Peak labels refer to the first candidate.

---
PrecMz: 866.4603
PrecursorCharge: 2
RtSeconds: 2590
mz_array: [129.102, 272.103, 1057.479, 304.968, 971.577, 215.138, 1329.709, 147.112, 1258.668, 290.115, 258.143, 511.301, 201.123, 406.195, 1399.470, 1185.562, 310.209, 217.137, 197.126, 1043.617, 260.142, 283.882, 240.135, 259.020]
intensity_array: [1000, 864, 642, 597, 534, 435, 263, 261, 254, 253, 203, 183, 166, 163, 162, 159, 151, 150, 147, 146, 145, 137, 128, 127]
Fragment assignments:
129.102: y1-H2O
147.112: y1
272.103: b3-H2O
290.115: b3
511.301: y4
971.577: y8
1258.668: y11
1329.709: y12
Top candidate: GTMIASEAPLLHHQVK
Estimated confidence: 90%
Next best: n/a
Elemental formula: C76H126N22O22S
Theoretical neutral mass: 1730.9138 Da
Error: -4.5 ppm
Explained intensity: 50%
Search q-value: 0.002
Measured neutral mass: 1730.906 Da
Stretches of unproven order: G1-M3, S6-A8, P9-H12, H13-V15

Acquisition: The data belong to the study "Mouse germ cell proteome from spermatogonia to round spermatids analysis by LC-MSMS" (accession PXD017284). Sample species: Mus musculus. Experimental condition: material: male germ cells; fraction: fraction 3. The proteins had been digested by trypsin. The fragmentation method was HCD, and the measurements were made on Q Exactive HF.